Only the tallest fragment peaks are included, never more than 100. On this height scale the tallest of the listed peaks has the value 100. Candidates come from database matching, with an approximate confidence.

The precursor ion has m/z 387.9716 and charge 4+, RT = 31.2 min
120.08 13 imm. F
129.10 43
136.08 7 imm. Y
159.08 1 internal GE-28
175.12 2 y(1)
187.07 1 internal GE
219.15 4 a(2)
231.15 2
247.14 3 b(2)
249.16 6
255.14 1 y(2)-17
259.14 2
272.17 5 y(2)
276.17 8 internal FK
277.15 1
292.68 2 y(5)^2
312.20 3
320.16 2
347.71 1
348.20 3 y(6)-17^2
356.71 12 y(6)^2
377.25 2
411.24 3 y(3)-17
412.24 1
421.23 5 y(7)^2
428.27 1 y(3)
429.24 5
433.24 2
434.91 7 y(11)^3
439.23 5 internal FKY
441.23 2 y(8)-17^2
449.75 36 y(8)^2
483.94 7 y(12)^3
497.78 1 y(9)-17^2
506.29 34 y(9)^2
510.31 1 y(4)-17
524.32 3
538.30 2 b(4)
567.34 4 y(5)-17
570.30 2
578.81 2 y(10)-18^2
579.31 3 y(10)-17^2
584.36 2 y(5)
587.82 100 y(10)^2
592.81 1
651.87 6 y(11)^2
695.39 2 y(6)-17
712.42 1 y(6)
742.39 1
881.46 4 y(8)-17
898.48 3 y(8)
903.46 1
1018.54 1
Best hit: VFKYLGEQGVRPR 99%
Mods: none
Elemental formula: C71H113N21O18
Precursor mass error: +0.0 ppm
Matched intensity: 79%
Protein match: Phosphoethanolamine/phosphocholine phosphatase (PHOSPHO1, Q8TCT1)
Position in protein: 75-87
Taxon: Homo sapiens
Observed mass: 1547.857 Da
Stretches of unproven order: G9-V10

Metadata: The sample originates from Homo sapiens. The enzyme used for digestion was trypsin. Fragmentation: HCD.